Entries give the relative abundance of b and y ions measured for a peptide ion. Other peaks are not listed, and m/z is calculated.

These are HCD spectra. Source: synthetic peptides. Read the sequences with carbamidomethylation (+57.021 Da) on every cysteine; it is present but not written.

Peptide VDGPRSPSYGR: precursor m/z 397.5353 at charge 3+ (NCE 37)
m/z = 175.119 i = 17 ion = y1
m/z = 232.140 i = 5 ion = y2
m/z = 272.124 i = 1 ion = b3
m/z = 290.148 i = 2 ion = y5++
m/z = 395.204 i = 7 ion = y3
m/z = 411.714 i = 2 ion = y7++
m/z = 460.241 i = 5 ion = y8++
m/z = 480.233 i = 9 ion = b9++
m/z = 482.236 i = 8 ion = y4
m/z = 488.752 i = 100 ion = y9++
m/z = 525.278 i = 1 ion = b5
m/z = 546.265 i = 13 ion = y10++
m/z = 579.289 i = 33 ion = y5
m/z = 666.321 i = 31 ion = y6

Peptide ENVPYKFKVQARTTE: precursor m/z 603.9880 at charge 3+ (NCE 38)
m/z = 148.060 i = 4 ion = y1
m/z = 244.093 i = 100 ion = b2
m/z = 249.108 i = 3 ion = y2
m/z = 343.161 i = 4 ion = b3
m/z = 466.762 i = 5 ion = y8++
m/z = 506.257 i = 5 ion = y4
m/z = 540.296 i = 6 ion = y9++
m/z = 577.294 i = 16 ion = y5
m/z = 604.343 i = 21 ion = y10++
m/z = 685.875 i = 14 ion = y11++
m/z = 705.353 i = 31 ion = y6
m/z = 734.401 i = 26 ion = y12++
m/z = 783.936 i = 2 ion = y13++
m/z = 804.421 i = 32 ion = y7
m/z = 932.516 i = 23 ion = y8
m/z = 1079.584 i = 31 ion = y9
m/z = 1207.679 i = 9 ion = y10
m/z = 1370.743 i = 3 ion = y11

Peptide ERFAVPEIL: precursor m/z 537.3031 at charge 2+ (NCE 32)
m/z = 132.102 i = 9 ion = y1
m/z = 245.186 i = 11 ion = y2
m/z = 350.692 i = 6 ion = b6++
m/z = 415.214 i = 2 ion = b7++
m/z = 471.281 i = 9 ion = y4
m/z = 504.257 i = 5 ion = b4
m/z = 603.325 i = 46 ion = b5
m/z = 700.378 i = 2 ion = b6
m/z = 829.420 i = 100 ion = b7
m/z = 942.504 i = 12 ion = b8

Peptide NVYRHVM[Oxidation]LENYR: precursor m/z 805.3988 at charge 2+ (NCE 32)
m/z = 175.119 i = 100 ion = y1
m/z = 214.119 i = 49 ion = b2
m/z = 338.182 i = 26 ion = y2
m/z = 377.182 i = 21 ion = b3
m/z = 452.225 i = 97 ion = y3
m/z = 458.727 i = 26 ion = b7++
m/z = 533.283 i = 79 ion = b4
m/z = 539.261 i = 15 ion = y8++
m/z = 579.790 i = 15 ion = b9++
m/z = 636.811 i = 23 ion = b10++
m/z = 670.342 i = 21 ion = b5
m/z = 694.352 i = 38 ion = y5
m/z = 718.343 i = 15 ion = b11++
m/z = 748.377 i = 15 ion = y11++
m/z = 769.410 i = 41 ion = b6
m/z = 841.387 i = 23 ion = y6
m/z = 916.446 i = 13 ion = b7
m/z = 1077.515 i = 38 ion = y8
m/z = 1158.572 i = 31 ion = b9
m/z = 1272.615 i = 13 ion = b10

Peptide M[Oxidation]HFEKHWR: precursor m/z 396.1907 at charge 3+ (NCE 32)
m/z = 175.119 i = 30 ion = y1
m/z = 249.632 i = 60 ion = y3++
m/z = 285.102 i = 10 ion = b2
m/z = 313.680 i = 7 ion = y4++
m/z = 361.198 i = 100 ion = y2
m/z = 378.201 i = 3 ion = y5++
m/z = 432.170 i = 7 ion = b3
m/z = 451.735 i = 25 ion = y6++
m/z = 498.257 i = 64 ion = y3
m/z = 520.265 i = 10 ion = y7++
m/z = 626.352 i = 20 ion = y4
m/z = 755.395 i = 16 ion = y5
m/z = 902.463 i = 12 ion = y6

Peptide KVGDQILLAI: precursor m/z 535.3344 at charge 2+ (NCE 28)
m/z = 132.102 i = 66 ion = y1
m/z = 203.139 i = 100 ion = y2
m/z = 228.171 i = 1 ion = b2
m/z = 316.223 i = 10 ion = y3
m/z = 321.184 i = 7 ion = b6++
m/z = 377.727 i = 33 ion = b7++
m/z = 400.219 i = 3 ion = b4
m/z = 429.307 i = 2 ion = y4
m/z = 434.269 i = 14 ion = b8++
m/z = 469.787 i = 6 ion = b9++
m/z = 528.278 i = 6 ion = b5
m/z = 641.362 i = 30 ion = b6
m/z = 754.446 i = 55 ion = b7
m/z = 867.530 i = 58 ion = b8
m/z = 938.567 i = 33 ion = b9

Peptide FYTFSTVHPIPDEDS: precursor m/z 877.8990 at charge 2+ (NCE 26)
m/z = 106.050 i = 3 ion = y1
m/z = 221.077 i = 10 ion = y2
m/z = 311.139 i = 47 ion = b2
m/z = 350.119 i = 4 ion = y3
m/z = 412.187 i = 30 ion = b3
m/z = 465.146 i = 2 ion = y4
m/z = 559.255 i = 2 ion = b4
m/z = 562.199 i = 100 ion = y5
m/z = 646.287 i = 2 ion = b5
m/z = 722.833 i = 2 ion = y13++
m/z = 767.864 i = 2 ion = b13++
m/z = 772.336 i = 16 ion = y7
m/z = 804.365 i = 3 ion = y14++
m/z = 846.403 i = 2 ion = b7
m/z = 909.395 i = 14 ion = y8
m/z = 983.462 i = 13 ion = b8
m/z = 1008.463 i = 6 ion = y9
m/z = 1080.515 i = 3 ion = b9
m/z = 1109.511 i = 14 ion = y10
m/z = 1193.599 i = 43 ion = b10
m/z = 1196.543 i = 29 ion = y11
m/z = 1343.611 i = 22 ion = y12
m/z = 1405.679 i = 2 ion = b12
m/z = 1444.659 i = 34 ion = y13
m/z = 1534.721 i = 3 ion = b13
m/z = 1607.722 i = 2 ion = y14